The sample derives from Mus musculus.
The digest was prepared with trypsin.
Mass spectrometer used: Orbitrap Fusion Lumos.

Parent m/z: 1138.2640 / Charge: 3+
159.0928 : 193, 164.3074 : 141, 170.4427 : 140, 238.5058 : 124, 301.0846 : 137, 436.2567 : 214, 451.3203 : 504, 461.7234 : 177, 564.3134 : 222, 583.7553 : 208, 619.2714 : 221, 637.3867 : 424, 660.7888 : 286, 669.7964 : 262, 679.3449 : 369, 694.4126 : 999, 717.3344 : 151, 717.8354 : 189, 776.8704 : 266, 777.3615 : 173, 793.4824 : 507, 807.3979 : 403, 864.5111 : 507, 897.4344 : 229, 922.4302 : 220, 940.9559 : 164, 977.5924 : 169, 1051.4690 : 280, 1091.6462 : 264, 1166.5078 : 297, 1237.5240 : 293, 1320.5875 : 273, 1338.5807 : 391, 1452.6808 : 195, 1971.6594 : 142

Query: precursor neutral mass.
The m/z less the proton mass (1.00728), all multiplied by 3, is 3411.770 Da.

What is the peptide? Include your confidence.
[TMTpro]-MQDQDEDATLTQLATAWVNLAVGGEK[TMTpro] (secure, 99%)

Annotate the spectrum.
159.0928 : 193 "imm. W", 164.3074 : 141 "none", 170.4427 : 140 "none", 238.5058 : 124 "none", 301.0846 : 137 "none", 436.2567 : 214 "b1", 451.3203 : 504 "y1", 461.7234 : 177 "none", 564.3134 : 222 "b2", 583.7553 : 208 "none", 619.2714 : 221 "none", 637.3867 : 424 "y3", 660.7888 : 286 "none", 669.7964 : 262 "none", 679.3449 : 369 "b3", 694.4126 : 999 "y4", 717.3344 : 151 "none", 717.8354 : 189 "none", 776.8704 : 266 "none", 777.3615 : 173 "none", 793.4824 : 507 "y5", 807.3979 : 403 "b4", 864.5111 : 507 "y6", 897.4344 : 229 "none", 922.4302 : 220 "b5", 940.9559 : 164 "none", 977.5924 : 169 "y7", 1051.4690 : 280 "b6", 1091.6462 : 264 "y8", 1166.5078 : 297 "b7", 1237.5240 : 293 "b8", 1320.5875 : 273 "b9-H2O", 1338.5807 : 391 "b9", 1452.6808 : 195 "none", 1971.6594 : 142 "none"